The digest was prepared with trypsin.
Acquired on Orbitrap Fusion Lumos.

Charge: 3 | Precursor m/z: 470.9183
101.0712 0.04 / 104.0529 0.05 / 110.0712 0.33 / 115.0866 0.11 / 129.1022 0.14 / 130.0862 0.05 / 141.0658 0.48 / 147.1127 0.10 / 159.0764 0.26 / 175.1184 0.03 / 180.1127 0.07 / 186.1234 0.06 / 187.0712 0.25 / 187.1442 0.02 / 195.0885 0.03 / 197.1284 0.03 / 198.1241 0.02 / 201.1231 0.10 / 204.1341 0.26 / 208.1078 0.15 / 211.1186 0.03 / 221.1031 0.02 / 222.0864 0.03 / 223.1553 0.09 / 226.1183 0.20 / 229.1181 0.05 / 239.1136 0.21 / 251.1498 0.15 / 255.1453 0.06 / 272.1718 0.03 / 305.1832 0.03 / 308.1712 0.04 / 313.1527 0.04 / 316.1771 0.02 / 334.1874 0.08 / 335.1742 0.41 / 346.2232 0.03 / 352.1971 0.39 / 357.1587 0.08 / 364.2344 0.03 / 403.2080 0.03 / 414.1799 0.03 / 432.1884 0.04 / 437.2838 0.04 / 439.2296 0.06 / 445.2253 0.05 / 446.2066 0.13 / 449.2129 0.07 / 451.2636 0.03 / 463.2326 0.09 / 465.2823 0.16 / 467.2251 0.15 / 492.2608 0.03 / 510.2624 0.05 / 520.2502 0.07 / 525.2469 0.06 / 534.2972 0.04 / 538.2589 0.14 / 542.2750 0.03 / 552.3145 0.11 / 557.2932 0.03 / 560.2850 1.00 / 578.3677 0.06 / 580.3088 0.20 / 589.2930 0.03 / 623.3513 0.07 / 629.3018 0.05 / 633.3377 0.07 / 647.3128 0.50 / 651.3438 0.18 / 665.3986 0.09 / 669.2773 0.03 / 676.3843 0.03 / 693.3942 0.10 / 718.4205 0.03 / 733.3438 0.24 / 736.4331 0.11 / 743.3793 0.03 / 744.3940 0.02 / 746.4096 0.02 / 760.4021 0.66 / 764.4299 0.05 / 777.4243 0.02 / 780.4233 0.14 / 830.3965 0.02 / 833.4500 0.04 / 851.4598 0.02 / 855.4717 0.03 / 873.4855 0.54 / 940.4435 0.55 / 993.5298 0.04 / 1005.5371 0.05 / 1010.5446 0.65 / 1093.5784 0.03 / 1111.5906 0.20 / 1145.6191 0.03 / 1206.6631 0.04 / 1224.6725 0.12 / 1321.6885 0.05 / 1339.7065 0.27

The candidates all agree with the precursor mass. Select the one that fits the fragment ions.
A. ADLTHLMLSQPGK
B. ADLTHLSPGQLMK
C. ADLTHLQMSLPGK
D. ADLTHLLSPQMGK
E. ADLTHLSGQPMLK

Answer D: ADLTHLLSPQMGK.

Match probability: 99%
Fragment matches: 560.2850: y5, 760.4021: y7, 1010.5446: y9, 873.4855: y8, 647.3128: y6, 335.1742: y3, 352.1971: LTH internal, 110.0712: immonium H, 1339.7065: y12, 159.0764: a2, 204.1341: y2, 187.0712: b2, 239.1136: TH internal, 226.1183: PQ internal, 1111.5906: y10, 651.3438: b6, 465.2823: LTHL internal, 467.2251: DLTH internal, 251.1498: HL internal, 538.2589: b5, 129.1022: y1-18, 446.2066: y4-17, 1224.6725: y11, 736.4331: a7, 147.1127: y1, 201.1231: LS internal, 223.1553: HL-28 internal, 463.2326: y4, 334.1874: LTH-18 internal, 357.1587: PQM internal, 520.2502: b5-18, 633.3377: b6-18, 623.3513: a6, 186.1234: y2-18, 1321.6885: y12-18, 629.3018: y6-18, 130.0862: y1-17, 510.2624: a5, 229.1181: DL internal, 104.0529: immonium M, 764.4299: b7, 445.2253: y4-18, 833.4500: b8-18, 313.1527: SPQ internal, 101.0712: immonium Q, 1206.6631: y11-18, 855.4717: y8-18, 1093.5784: y10-18, 211.1186: TH-28 internal, 364.2344: HLL internal, 743.3793: y7-17, 451.2636: HLLS internal, 414.1799: PQMG internal, 851.4598: b8, 221.1031: TH-18 internal, 198.1241: PQ-28 internal